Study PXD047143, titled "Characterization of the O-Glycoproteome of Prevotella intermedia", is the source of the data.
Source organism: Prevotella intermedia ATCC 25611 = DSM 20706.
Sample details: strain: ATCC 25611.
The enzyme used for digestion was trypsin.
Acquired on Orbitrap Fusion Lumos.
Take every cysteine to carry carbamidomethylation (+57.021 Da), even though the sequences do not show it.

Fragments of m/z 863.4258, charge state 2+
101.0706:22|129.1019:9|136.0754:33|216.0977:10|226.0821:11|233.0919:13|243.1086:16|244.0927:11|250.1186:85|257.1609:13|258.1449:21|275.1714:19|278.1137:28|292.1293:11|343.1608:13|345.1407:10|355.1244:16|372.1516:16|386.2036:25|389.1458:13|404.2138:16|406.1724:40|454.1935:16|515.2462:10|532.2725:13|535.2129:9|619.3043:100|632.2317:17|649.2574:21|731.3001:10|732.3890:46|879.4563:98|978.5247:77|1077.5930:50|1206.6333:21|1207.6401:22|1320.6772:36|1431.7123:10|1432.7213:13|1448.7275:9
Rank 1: NYQNEVVFLSQEQK, confident
Molecular formula: C76H116N20O26
Intensity explained: 96%
Bonds covered: 11 of 13
Peak labels:
101.0706:22 [imm Q]|129.1019:9 [y1-H2O]|136.0754:33 [imm Y]|216.0977:10 [int SQ]|226.0821:11 [int NE-H2O]|233.0919:13 [none]|243.1086:16 [int QN]|244.0927:11 [int NE]|250.1186:85 [a2]|257.1609:13 [y2-H2O]|258.1449:21 [y2-NH3]|275.1714:19 [y2]|278.1137:28 [b2]|292.1293:11 [int YQ]|343.1608:13 [int NEV]|345.1407:10 [int SQE]|355.1244:16 [none]|372.1516:16 [int QNE]|386.2036:25 [y3-H2O]|389.1458:13 [b3-NH3]|404.2138:16 [y3]|406.1724:40 [b3]|454.1935:16 [none]|515.2462:10 [y4-NH3]|532.2725:13 [y4]|535.2129:9 [int YQNE]|619.3043:100 [y5]|632.2317:17 [b5-NH3]|649.2574:21 [b5]|731.3001:10 [b6-NH3]|732.3890:46 [y6]|879.4563:98 [y7]|978.5247:77 [y8]|1077.5930:50 [y9]|1206.6333:21 [y10]|1207.6401:22 [y10 M+1]|1320.6772:36 [y11]|1431.7123:10 [y12-NH3]|1432.7213:13 [y12-NH3 M+1]|1448.7275:9 [y12]